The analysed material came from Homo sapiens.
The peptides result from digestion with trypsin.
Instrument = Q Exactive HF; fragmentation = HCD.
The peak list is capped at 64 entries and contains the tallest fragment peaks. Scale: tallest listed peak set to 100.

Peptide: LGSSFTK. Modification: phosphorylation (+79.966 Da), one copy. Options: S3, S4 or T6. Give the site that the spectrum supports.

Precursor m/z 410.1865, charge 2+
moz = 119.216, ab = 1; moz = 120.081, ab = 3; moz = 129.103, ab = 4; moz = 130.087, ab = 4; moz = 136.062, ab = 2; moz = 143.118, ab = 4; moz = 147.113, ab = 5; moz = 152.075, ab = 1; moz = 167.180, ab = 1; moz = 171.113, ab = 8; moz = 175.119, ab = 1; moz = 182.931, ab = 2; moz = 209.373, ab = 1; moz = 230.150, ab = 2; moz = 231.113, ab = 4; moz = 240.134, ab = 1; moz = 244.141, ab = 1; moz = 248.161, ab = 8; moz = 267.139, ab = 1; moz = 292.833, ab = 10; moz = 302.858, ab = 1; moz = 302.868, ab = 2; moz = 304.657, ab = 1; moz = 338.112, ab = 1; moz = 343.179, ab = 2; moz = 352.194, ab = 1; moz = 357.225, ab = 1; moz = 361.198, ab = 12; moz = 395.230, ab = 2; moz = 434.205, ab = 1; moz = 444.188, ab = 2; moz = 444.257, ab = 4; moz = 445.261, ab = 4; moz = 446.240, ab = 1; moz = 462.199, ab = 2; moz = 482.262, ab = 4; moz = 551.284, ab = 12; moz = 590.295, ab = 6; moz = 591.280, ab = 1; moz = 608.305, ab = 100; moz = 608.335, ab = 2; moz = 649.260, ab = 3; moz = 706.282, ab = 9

LGS[+79.9663]SFTK, with S3 as the site. What is seen for b3 at 338.112 and y4 at 482.262 fits S3 and does not fit S4. y2 at 248.161, y3 at 395.230 and y4 at 482.262 can be explained by S3 but not by T6.

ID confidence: 99%
Fragment annotation:
F immonium 120.081
y1-H2O 129.103
y1-NH3 130.087
a2 143.118
y1 147.113
b2 171.113
y2-H2O 230.150
b3-H3PO4 240.134
y2 248.161
y6-H3PO4²⁺ 304.657
b3 338.112
p-H3PO4²⁺ 361.198
y3 395.230
y4 482.262
y5-H3PO4 551.284
y6-H3PO4 608.305
y5 649.260
y6 706.282